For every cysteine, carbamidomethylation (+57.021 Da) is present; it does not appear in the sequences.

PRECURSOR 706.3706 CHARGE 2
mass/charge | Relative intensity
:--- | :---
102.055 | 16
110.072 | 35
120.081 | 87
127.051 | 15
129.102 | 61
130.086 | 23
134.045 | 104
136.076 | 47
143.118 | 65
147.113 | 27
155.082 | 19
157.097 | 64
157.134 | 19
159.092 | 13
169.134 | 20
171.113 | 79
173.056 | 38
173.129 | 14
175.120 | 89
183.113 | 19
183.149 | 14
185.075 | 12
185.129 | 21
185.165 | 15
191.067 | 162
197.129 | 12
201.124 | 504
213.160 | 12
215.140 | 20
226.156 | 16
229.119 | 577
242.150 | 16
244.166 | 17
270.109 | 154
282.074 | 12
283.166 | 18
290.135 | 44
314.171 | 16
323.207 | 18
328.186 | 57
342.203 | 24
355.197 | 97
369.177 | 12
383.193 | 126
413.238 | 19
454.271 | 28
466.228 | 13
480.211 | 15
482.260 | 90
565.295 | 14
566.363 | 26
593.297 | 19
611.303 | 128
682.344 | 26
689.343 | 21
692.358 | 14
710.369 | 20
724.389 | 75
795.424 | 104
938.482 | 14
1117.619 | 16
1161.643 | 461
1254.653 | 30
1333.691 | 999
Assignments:
b2: 229.119
a2: 201.124
y2: 191.067
int PGD: 270.109
int PGDIVE: 611.303
int PGDI: 383.193
y1: 134.045
b5: 482.260
b3: 328.186
y3: 290.135
y2-H2O: 173.056
int IVE: 342.203
b7: 710.369
int VEIA: 413.238
int EIA: 314.171
imm E: 102.055
b7-H2O: 692.358
b9: 938.482
int VPGD: 369.177
Candidate: DIVPGDIVEIAVGD
Assignment confidence: very strong
Modified residues: none | Chemical formula: C62H102N14O23 | Precursor error: +1.7 ppm | Intensity explained: 43% | Backbone bonds with an ion: 8 of 13 | Protein: Sarcoplasmic/endoplasmic reticulum calcium ATPase 2 (ATP2A2, P16615) | Protein positions: 144-157 | Species: Homo sapiens | Measured neutral mass: 1410.727 Da | Peptide ends: one end was not made by the enzyme | Order not shown by the fragments: D1-I2, P4-G5, D6-I7, V8-E9, I10-A11

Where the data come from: The origin of the sample is Homo sapiens. Recorded for this sample: strain: HCT116 RAD21-mAID-mClover OsTIR1; material: chromatin-bound protein immunoprecipitate. Digest: trypsin. Acquisition was done on Q Exactive. Note that fragments of known charge are reported as if singly charged.